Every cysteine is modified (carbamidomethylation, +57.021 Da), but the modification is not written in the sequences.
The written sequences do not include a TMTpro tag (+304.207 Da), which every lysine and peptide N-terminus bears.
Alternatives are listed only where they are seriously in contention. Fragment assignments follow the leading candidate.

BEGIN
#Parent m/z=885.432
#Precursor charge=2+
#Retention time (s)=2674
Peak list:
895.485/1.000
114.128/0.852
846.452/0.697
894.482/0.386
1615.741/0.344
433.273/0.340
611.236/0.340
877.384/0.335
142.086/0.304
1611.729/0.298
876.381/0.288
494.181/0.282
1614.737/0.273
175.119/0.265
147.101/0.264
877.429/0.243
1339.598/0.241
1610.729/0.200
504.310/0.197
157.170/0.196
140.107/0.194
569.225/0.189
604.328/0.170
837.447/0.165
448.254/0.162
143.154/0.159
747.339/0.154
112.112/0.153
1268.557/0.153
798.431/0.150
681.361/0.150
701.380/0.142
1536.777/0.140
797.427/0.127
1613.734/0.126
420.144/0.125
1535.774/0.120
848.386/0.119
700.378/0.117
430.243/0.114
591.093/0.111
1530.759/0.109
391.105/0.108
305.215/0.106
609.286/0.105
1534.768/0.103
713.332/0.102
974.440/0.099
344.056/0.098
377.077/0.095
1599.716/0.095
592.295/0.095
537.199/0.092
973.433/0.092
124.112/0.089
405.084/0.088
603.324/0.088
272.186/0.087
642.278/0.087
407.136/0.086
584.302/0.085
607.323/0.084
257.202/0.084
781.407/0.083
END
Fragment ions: 894.48 (y8), 433.27 (b1), 876.38 (b4), 175.12 (y1), 504.31 (b2), 747.34 (b3), 797.43 (y7), 848.39 (a4), 700.38 (y6), 305.22 (intact tag), 974.44 (b5 13C), 973.43 (b5), 603.32 (y5)
Proposed peptide: QAY[Phospho]EPPPPPAYR
Estimated probability: 99%
Modified residues: phosphorylation on Y3 | Molecular formula: C73[13C]7H118N17[15N]2O24P | Intensity explained: 19% | Cleavages seen: 8 of 11 | Source protein: Thyroid receptor-interacting protein 6 (TRIP6, Q15654) | Species: Homo sapiens | Order not shown by the fragments: P8-Y11

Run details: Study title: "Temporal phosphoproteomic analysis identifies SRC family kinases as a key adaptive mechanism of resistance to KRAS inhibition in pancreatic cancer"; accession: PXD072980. Taxon: Homo sapiens. Sample details: strain: Panc 04.03; material: pancreatic cancer cells. The digest was prepared with trypsin. MS instrument: Orbitrap Exploris 480 | fragmentation: HCD.